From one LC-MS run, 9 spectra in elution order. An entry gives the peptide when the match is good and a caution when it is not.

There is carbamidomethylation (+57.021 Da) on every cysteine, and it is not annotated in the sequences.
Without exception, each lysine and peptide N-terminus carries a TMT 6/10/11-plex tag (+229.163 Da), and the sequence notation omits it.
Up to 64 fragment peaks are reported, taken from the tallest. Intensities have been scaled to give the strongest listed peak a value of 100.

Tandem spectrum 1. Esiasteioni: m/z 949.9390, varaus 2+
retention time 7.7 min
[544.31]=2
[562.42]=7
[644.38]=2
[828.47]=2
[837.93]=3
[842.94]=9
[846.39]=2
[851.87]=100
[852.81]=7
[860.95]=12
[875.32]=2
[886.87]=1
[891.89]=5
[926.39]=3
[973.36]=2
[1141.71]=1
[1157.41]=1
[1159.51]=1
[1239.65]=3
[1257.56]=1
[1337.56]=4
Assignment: GKS[+79.9663]DS[+79.9663]EDGEK, 90%
Formula: C64[13C]12H128N15[15N]3O33P2; Error: -2.4 ppm; Explained intensity: 16%; Bond coverage: 3 of 9; Source protein: AP-3 complex subunit beta-1 (AP3B1, O00203)
Matched peaks: y3-H2O 544.31, y3 562.42, b2 644.38, b4-H3PO4 828.47, y6-H3PO4 875.32, b4 926.39, y6 973.36, y8-H3PO4 1157.41, b7-H3PO4 1239.65, b7 1337.56

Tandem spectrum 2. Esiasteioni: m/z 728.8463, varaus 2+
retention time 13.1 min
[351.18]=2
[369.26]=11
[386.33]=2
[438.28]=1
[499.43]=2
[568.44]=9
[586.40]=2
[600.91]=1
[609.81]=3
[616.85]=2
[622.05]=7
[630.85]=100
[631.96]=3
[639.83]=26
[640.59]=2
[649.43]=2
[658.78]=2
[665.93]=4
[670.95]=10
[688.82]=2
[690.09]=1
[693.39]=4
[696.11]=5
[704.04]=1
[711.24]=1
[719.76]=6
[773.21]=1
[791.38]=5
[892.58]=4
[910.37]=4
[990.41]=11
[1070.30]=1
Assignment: RLS[+79.9663]PSAS[+79.9663]PPR, 95%
Formula: C53[13C]4H100N17[15N]O22P2; Error: -4.0 ppm; Explained intensity: 21%; Bond coverage: 4 of 9; Source protein: Serine/arginine repetitive matrix protein 1 (SRRM1, Q8IYB3)
Matched peaks: y3-H2O 351.18, y3 369.26, b1 386.33, y4-H3PO4 438.28, b2 499.43, b3-H3PO4 568.44, b3-NH3 649.43, y7-H3PO4 693.39, y7 791.38, b7-H3PO4 990.41

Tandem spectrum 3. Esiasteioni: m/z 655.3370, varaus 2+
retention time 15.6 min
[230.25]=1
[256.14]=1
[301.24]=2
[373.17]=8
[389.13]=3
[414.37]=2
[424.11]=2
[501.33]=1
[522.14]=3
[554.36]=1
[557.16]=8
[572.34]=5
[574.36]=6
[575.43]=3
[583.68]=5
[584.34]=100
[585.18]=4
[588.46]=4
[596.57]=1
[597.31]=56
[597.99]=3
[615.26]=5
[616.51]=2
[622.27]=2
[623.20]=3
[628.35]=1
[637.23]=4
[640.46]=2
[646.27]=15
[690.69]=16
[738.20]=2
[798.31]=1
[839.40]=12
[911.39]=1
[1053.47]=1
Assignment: AISAPTS[+79.9663]PTR, 90% / AISAPT[+79.9663]SPTR, 5%
Localization is not certain.
Formula: C50[13C]4H94N14[15N]O20P; Error: -3.6 ppm; Explained intensity: 18%; Bond coverage: 3 of 9; Source protein: Mitochondrial dynamics protein MIEF1 (MIEF1, Q9NQG6)
Matched peaks under the best match: y3 373.17, b2 414.37, y4-H2O 522.14, b4 572.34, y5-H2O 623.20, y6-H3PO4 640.46, precursor-H2O++ 646.27, y8-H3PO4 798.31, b7-H3PO4 839.40, y9-H3PO4 911.39

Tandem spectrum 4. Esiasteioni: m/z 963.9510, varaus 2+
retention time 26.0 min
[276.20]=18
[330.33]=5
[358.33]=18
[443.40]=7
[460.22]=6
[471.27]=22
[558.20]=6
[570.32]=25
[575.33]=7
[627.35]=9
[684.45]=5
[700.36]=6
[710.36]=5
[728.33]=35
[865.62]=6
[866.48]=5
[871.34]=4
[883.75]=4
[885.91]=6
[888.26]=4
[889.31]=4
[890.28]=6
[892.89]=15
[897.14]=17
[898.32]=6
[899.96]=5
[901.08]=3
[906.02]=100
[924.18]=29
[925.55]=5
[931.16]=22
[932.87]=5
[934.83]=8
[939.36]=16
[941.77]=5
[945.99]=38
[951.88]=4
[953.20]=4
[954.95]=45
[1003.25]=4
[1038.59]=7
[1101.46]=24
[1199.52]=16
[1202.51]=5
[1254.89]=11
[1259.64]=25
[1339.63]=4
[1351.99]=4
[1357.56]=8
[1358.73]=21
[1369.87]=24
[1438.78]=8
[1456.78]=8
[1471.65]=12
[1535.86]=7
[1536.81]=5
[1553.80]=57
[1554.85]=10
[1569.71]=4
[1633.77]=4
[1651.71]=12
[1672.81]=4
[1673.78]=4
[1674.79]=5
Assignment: QIVGTPVNSEDS[+79.9663]DTR, 99%
Formula: C73[13C]4H129N21[15N]O33P; Error: -3.1 ppm; Explained intensity: 58%; Bond coverage: 10 of 14; Source protein: Deoxynucleotidyltransferase terminal-interacting protein 2 (DNTTIP2, Q5QJE6)
Matched peaks: y2 276.20, a1 330.33, b1 358.33, a2 443.40, y4-H3PO4 460.22, b2 471.27, y4 558.20, b3 570.32, y5-H3PO4 575.33, b4 627.35, a5 700.36, b5-H2O 710.36, b5 728.33, y7-H2O 871.34, precursor-H2O++ 954.95, y8 1003.25, b8 1038.59, y10-H3PO4 1101.46, y10 1199.52, y11-H3PO4 1202.51, b10 1254.89, y12-H3PO4 1259.64, y12-H2O 1339.63, y12 1357.56, y13-H3PO4 1358.73, b11 1369.87, b12-H3PO4 1438.78, y13 1456.78, y14-H3PO4 1471.65, b13-H3PO4 1553.80, b13-H3PO4 iso1 1554.85, y14 1569.71, b13-H2O 1633.77, b13 1651.71

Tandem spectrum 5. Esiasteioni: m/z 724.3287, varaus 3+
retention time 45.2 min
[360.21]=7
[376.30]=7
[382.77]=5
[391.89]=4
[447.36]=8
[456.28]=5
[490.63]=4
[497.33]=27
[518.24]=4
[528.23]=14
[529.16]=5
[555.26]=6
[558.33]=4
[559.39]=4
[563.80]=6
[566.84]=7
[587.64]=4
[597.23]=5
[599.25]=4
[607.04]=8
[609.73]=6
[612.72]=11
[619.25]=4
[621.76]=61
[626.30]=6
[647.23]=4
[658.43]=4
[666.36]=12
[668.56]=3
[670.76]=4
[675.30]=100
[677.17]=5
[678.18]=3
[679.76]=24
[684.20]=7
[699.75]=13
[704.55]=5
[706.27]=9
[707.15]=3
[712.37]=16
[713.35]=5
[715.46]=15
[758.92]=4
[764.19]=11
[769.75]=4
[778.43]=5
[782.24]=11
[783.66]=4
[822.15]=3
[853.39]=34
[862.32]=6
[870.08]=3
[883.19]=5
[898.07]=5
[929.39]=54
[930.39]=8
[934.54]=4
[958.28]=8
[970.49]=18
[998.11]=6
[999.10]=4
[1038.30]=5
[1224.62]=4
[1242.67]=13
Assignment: VPEASSEPFDTSS[+79.9663]PQAGR, 95%
Formula: C86[13C]4H141N23[15N]O36P; Error: -6.4 ppm; Explained intensity: 35%; Bond coverage: 7 of 17; Source protein: Zinc fingers and homeoboxes protein 3 (ZHX3, Q9H4I2)
Matched peaks: y5 528.23, y5 iso1 529.16, b3 555.26, y6-H3PO4 597.23, y11-H2O++ 612.72, y11++ 621.76, b4 626.30, y7-H3PO4 684.20, y7-H2O or y14-H2O++ 764.19, y7 782.24, y8 883.19, b7 929.39, b7 iso1 930.39, b16++ 970.49, y11 1242.67

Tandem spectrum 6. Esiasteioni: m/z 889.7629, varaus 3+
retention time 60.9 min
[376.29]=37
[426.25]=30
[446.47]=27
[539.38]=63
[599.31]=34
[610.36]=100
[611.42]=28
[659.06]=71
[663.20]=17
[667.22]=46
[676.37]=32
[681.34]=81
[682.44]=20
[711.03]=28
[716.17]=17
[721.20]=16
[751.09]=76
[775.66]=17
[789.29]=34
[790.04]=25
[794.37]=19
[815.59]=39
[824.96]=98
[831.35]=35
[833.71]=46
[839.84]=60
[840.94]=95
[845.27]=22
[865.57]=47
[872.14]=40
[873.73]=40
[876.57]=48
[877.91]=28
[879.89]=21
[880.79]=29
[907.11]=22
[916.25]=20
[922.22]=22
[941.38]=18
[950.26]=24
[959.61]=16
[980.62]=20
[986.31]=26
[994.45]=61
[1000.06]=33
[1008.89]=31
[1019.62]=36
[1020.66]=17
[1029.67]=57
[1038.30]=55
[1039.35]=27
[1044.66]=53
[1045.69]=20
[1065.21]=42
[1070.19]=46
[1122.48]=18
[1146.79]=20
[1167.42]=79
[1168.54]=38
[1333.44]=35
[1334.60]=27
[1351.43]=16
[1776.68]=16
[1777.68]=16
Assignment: HYS[+79.9663]PEDEPSPEAQPIAAYK, 90% / HYSPEDEPS[+79.9663]PEAQPIAAYK, 10%
Localization is not certain.
Formula: C111[13C]8H178N25[15N]2O40P; Error: -0.1 ppm; Explained intensity: 57%; Bond coverage: 12 of 18; Source protein: Uncharacterized protein FLJ45252 (Q6ZSR9)
Matched peaks under the best match: y1 376.29, y6++ 446.47, y2 539.38, b3-H3PO4 599.31, y3 610.36, y3 iso1 611.42, y10++ 659.06, b9-H2O++ 667.22, b9++ 676.37, y4 681.34, y4 iso1 682.44, y12++ 751.09, b11++ 789.29, b4 794.37, y13++ 815.59, b12++ 824.96, b13-H3PO4++ 839.84, b13-H2O++ 879.89, b16-H3PO4++ 980.62, y16++ 986.31, y7 1019.62, y7 iso1 1020.66, b16++ 1029.67, b6 1038.30, b6 iso1 1039.35, b17++ 1065.21, b18++ 1146.79, b7 1167.42, b7 iso1 1168.54, b9 1351.43, b13 1776.68, b13 iso1 1777.68

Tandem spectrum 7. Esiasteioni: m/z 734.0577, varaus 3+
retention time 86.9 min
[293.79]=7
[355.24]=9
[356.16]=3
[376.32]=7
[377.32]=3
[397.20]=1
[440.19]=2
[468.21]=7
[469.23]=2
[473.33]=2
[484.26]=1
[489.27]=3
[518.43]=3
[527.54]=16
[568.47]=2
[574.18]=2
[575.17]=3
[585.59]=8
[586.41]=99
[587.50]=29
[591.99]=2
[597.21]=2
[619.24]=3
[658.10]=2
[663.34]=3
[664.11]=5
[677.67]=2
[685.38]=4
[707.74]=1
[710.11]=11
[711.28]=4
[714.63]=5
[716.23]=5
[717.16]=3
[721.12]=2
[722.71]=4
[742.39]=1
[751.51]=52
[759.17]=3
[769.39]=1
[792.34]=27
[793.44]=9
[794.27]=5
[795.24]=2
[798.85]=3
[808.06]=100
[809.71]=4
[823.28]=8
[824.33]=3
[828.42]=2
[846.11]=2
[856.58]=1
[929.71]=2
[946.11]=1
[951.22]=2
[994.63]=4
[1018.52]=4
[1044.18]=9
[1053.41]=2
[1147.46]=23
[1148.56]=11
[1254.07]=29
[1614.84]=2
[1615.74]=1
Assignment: S[+79.9663]PGLGAPEEPQEIPLK, 99%
Formula: C90[13C]8H161N20[15N]2O32P; Error: -3.7 ppm; Explained intensity: 69%; Bond coverage: 7 of 15; Source protein: Sal-like protein 3 (SALL3, Q9BXA9)
Matched peaks: y3++ 293.79, y1 376.32, y2 489.27, y7++ 527.54, y3 586.41, y3 iso1 587.50, y8++ 591.99, b12++ 751.51, b13-H3PO4++ 759.17, b6 792.34, b6 iso1 793.44, b13-H2O++ 798.85, b13++ 808.06, b8 1018.52, b9 1147.46, b9 iso1 1148.56, b13 1614.84, b13 iso1 1615.74

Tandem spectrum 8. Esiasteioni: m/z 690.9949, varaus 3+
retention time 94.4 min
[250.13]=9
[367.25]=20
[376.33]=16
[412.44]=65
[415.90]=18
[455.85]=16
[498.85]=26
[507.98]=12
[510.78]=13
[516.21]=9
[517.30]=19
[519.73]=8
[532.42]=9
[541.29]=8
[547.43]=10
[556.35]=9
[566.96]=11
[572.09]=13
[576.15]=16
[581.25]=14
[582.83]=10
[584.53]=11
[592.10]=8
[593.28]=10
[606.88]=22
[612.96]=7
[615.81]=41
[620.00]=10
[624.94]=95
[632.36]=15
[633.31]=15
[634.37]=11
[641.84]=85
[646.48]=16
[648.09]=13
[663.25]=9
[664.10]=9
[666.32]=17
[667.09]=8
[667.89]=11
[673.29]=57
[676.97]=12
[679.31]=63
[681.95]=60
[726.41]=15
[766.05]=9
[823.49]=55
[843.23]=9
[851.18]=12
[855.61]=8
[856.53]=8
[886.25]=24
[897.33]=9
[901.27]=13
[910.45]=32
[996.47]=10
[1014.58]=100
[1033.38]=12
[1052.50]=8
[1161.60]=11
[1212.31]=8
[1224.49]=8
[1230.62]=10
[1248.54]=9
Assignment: MS[+79.9663]QDDFQSPPIVELR, 99%
Formula: C84[13C]4H141N21[15N]O31PS; Error: -3.2 ppm; Explained intensity: 43%; Bond coverage: 6 of 14; Source protein: Engulfment and cell motility protein 2 (ELMO2, Q96JJ3)
Matched peaks: y7++ 412.44, y8++ 455.85, y4 516.21, y9++ 519.73, b7-H3PO4++ 532.42, b7++ 581.25, y10++ 593.28, b8-H2O++ 615.81, b8++ 624.94, y11-H2O++ 641.84, b9++ or b4-H3PO4 673.29, y6 726.41, y7 823.49, b5 886.25, y8 910.45, b6 1033.38, b7 1161.60, b8 1248.54

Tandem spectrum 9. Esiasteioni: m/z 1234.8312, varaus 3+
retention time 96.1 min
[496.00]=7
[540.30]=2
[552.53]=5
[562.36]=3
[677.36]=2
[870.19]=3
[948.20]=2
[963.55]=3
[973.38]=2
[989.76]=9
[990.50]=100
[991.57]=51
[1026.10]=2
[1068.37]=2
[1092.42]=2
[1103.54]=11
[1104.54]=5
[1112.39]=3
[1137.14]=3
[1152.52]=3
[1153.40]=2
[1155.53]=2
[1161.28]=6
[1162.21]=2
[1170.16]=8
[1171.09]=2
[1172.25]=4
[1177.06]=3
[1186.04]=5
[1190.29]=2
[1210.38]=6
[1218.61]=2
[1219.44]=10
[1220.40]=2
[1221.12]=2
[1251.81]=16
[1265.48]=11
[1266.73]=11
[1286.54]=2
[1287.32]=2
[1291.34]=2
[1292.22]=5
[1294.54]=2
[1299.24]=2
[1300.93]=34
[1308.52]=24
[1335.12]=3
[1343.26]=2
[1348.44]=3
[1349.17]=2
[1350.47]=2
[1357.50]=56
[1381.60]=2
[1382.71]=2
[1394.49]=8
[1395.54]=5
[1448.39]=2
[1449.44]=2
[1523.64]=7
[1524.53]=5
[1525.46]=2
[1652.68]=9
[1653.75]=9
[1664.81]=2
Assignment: YFDTNS[+79.9663]EVEEES[+79.9663]EEDEDYIPSEDWK, 75% / YFDT[+79.9663]NSEVEEES[+79.9663]EEDEDYIPSEDWK, 20%
Localization is not certain.
Source protein: Mesoderm induction early response protein 1 (MIER1, Q8N108)
Matched peaks under the best match: y6++ 496.00, b2 540.30, y7++ 552.53, y2 562.36, y3 677.36, y6 990.50, y6 iso1 991.57, y7 1103.54, y7 iso1 1104.54, b16-H3PO4++ 1112.39, b16-H2O++ 1152.52, b17-H3PO4++ 1170.16, b18-H3PO4++ 1251.81, b8 1265.48, y8 1266.73, b18++ 1300.93, b9 1394.49, b9 iso1 1395.54, b10 1523.64, b11 1652.68, b11 iso1 1653.75

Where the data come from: The analysed material came from Homo sapiens. Sample details: strain: HEK293T; material: cells; extract: phosphopeptide enrichment (Fe-NTA); fraction: 4. Protein cleavage by trypsin. Instrument used: Orbitrap Fusion Lumos. Fragmentation used: CID. The fragment scans are low resolution (about ±0.5 m/z).